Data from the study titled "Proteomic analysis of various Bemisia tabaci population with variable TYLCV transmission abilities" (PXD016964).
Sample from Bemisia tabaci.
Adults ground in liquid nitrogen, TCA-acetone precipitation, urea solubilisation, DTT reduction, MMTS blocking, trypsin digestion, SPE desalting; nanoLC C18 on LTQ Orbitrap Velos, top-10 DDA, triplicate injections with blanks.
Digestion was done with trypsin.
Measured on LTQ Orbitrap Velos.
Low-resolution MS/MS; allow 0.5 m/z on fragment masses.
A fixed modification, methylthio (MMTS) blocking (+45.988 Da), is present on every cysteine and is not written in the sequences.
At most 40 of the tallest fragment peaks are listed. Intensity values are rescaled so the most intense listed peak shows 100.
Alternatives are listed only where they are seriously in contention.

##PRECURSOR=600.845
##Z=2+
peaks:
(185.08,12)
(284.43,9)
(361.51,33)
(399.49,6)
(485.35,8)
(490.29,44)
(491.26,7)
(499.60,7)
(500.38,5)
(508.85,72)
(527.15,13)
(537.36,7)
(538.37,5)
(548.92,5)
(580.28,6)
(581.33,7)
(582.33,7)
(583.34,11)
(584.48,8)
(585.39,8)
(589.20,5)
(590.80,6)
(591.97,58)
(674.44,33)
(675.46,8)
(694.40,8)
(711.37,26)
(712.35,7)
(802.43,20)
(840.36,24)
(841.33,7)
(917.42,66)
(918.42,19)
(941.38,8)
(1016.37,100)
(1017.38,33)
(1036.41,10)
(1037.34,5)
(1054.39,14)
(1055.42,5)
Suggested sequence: AIVDQALETLK 99%
Modifications: none
Molecular formula: C53H93N13O18
Calculated monoisotopic mass: 1199.6762 Da
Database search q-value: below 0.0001
Source protein: protein disulfide-isomerase (BEMITA_LOCUS8175, A0A9P0ADP1)
Position in protein: 118-128
Organism: Bemisia tabaci
Observed mass: 1199.675 Da
Order not fixed by the main ion series: A1-I2, A6-L7
Labelled peaks:
185.08 b2
284.43 b3
361.51 y3
490.29 y4
491.26 y4 iso1
508.85 y9++
527.15 b5
580.28 b6-H2O
581.33 b6-NH3
585.39 y5-H2O
591.97 prec-H2O++
674.44 y6
675.46 y6 iso1
694.40 b7-NH3
711.37 b7
712.35 b7 iso1
802.43 y7
840.36 b8
841.33 b8 iso1
917.42 y8
918.42 y8 iso1
941.38 b9
1016.37 y9
1017.38 y9 iso1
1036.41 b10-H2O
1037.34 b10-H2O iso1
1054.39 b10
1055.42 b10 iso1